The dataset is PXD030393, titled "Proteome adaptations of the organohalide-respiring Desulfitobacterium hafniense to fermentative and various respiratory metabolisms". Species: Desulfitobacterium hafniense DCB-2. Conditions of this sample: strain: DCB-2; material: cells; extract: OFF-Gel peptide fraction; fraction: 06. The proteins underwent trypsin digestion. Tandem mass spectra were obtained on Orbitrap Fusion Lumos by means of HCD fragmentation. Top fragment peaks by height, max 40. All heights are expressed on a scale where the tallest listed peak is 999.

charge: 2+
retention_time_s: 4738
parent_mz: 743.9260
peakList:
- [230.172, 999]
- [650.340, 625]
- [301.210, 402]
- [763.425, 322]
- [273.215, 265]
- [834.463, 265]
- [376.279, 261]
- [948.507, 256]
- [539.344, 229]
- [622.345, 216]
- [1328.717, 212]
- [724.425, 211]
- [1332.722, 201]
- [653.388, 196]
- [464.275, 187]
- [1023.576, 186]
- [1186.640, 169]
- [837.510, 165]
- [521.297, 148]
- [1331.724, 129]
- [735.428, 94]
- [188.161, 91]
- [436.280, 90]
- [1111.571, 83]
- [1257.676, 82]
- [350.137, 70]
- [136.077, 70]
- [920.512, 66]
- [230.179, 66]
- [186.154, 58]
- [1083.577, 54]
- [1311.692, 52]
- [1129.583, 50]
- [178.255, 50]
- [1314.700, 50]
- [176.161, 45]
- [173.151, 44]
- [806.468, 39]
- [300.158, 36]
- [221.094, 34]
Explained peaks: whole tag = 230.172 | b4 = 650.340 | b1 = 301.210 | b5 = 763.425 | a1 = 273.215 | b6 = 834.463 | y1 = 376.279 | b7 = 948.507 | y2 = 539.344 | a4 = 622.345 | y4 = 724.425 | y3 = 653.388 | b2 = 464.275 | y7 = 1023.576 | y8 = 1186.640 | y5 = 837.510 | b3 = 521.297 | a5 = 735.428 | a2 = 436.280 | b8 = 1111.571 | int(YGE) = 350.137 | Imm-Y = 136.077 | a7 = 920.512 | a8 = 1083.577 | a6 = 806.468 | int(GEL) = 300.158 | int(YG) = 221.094
Top hit: (tmt)-AYGELANYK(tmt) (almost certain, 99%)
PTMs: a TMT 6/10/11-plex tag on the N-terminus and a TMT 6/10/11-plex tag on K9
Chemical formula: C63[13C]8H109N13[15N]2O19
Theoretical neutral mass: 1485.8233 Da
Error: +9.5 ppm
Matched intensity: 84%
Bond coverage: 8 of 8
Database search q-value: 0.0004
Source protein: CoA-substrate-specific enzyme activase (Dhaf_2933, B8FYN3)
Protein's organism: Desulfitobacterium hafniense
Order not shown by the fragments: none